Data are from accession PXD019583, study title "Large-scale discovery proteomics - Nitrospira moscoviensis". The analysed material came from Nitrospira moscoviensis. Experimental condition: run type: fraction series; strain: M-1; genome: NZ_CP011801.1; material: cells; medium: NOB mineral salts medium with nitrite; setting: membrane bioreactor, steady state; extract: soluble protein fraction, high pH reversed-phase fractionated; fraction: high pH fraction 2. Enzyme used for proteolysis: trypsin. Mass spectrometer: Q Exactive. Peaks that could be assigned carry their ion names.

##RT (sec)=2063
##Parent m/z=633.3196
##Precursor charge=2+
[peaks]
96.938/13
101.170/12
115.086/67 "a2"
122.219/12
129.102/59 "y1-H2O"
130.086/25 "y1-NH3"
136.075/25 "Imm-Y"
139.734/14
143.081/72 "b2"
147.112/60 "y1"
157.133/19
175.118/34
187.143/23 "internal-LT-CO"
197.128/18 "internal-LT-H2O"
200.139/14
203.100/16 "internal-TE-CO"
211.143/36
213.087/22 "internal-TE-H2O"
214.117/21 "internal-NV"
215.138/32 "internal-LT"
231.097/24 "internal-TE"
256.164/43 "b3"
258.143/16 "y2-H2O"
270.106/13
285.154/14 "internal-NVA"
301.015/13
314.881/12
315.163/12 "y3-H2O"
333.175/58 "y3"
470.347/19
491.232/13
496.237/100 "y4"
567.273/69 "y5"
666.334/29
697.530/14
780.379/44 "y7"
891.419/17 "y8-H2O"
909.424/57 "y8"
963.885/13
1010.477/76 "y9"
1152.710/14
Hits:
  AALTENVAYGEK (99%)
Mods: none
Chemical formula: C55H88N14O20
Error: -4.2 ppm
Cleavages seen: 8 of 11
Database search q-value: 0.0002
Protein: 2-oxoglutarate:ferredoxin oxidoreductase, epsilon subunit (forE, A0A0K2G817)
Location: 84-95
Organism: Nitrospira moscoviensis
Order not shown by the fragments: N6-V7, G10-E11